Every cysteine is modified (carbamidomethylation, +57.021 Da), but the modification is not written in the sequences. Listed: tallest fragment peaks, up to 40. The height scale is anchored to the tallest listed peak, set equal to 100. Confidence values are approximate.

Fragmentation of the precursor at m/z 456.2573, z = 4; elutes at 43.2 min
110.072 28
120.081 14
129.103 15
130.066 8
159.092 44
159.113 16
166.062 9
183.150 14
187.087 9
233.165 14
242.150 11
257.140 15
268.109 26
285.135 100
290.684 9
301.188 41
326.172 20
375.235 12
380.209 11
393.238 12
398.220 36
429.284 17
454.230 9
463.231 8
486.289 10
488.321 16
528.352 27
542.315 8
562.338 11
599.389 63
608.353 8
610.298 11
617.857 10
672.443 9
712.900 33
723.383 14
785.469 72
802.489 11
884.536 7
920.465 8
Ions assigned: y3 = 301.19; y4 = 429.28; y5 = 528.35; y6 = 599.39; y7 = 785.47; y7^2+ = 393.24; y8 = 884.54; y9^2+ = 486.29; y13^2+ = 712.90; b3 = 398.22; b5 = 608.35; b6 = 723.38; y1-18 = 129.10; b3-18 = 380.21; b8-18 = 920.47; a2 = 233.17; int. FH-28 = 257.14; int. FH = 285.14; int. PLD = 326.17; int. PLDQ = 454.23; int. HPLD = 463.23; imm(H) = 110.07; imm(F) = 120.08; imm(W) = 159.09
What it could be: {"LFHPLDQSVWAVKGPK": "99%"}
Chemical formula: C87H132N22O21; Calculated monoisotopic mass: 1820.9937 Da; Error: +3.5 ppm; Matched intensity: 77%; Cleavages seen: 10 of 15; Species: Homo sapiens; Observed mass: 1821.000 Da; Residues whose order the peaks leave open: L1-H3, P4-L5, G14-K16

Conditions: The sample was prepared from Homo sapiens. Proteolytic enzyme: trypsin. Fragmented by HCD.